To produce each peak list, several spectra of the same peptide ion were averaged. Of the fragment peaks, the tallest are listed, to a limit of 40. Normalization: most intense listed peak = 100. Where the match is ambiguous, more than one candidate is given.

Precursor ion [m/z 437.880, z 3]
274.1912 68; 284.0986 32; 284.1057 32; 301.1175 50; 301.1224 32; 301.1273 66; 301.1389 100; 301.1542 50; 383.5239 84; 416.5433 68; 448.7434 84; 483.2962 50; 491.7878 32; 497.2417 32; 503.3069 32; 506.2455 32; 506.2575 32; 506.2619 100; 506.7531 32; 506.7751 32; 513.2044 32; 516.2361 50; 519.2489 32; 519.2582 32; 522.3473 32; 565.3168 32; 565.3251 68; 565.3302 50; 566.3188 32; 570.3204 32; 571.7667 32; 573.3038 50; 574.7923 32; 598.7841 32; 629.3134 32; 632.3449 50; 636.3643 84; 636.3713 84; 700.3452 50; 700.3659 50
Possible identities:
- YHDPVAM(+15.99)AHVR [0.99]
Monoisotopic mass: 1310.6190 Da
Share of listed intensity explained: 41%
Peak labels: y2 = 274.1912, b2 = 301.1273, y10 3+ = 383.5239, parent-CH4SO 3+ = 416.5433, y8 2+ = 448.7434, y9-H2O 2+ = 497.2417, y9 2+ = 506.2575, y9 2+ isotope = 506.7531, b4 = 513.2044, y5-CH4SO = 565.3251, y5-CH4SO isotope = 566.3188, y10 2+ = 574.7923, y5 = 629.3134, y6-CH4SO = 636.3643, y6 = 700.3659

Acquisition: Source species: Zea mays. Precursors were fragmented using CID.